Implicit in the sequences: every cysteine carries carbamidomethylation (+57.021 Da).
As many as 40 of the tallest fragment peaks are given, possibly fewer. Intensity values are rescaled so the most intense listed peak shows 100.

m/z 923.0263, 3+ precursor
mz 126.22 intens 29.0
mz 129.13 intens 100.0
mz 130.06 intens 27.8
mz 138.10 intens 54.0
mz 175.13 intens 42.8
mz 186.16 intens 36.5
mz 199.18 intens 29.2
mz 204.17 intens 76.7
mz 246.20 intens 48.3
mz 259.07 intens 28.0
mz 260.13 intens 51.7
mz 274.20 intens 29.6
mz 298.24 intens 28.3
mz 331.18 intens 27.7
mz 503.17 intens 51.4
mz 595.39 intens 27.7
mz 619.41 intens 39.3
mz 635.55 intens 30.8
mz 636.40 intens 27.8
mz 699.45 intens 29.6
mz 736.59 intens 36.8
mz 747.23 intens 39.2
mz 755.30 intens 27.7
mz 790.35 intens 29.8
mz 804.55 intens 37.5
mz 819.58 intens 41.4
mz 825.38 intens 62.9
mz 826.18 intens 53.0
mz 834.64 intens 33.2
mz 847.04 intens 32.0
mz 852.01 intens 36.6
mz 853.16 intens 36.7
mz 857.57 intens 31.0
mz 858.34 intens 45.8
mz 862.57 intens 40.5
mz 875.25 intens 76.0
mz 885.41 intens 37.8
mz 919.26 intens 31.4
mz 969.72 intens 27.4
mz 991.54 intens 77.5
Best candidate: no reliable match
Precursor neutral mass: 2766.057 Da

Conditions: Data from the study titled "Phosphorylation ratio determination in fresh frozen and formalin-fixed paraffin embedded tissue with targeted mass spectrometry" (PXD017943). Sample source (organism): Homo sapiens. Conditions of this sample: material: fresh frozen brain tissue; clinical group: normal brain. MS instrument: Orbitrap Fusion Lumos. Low-resolution MS/MS; allow 0.5 m/z on fragment masses.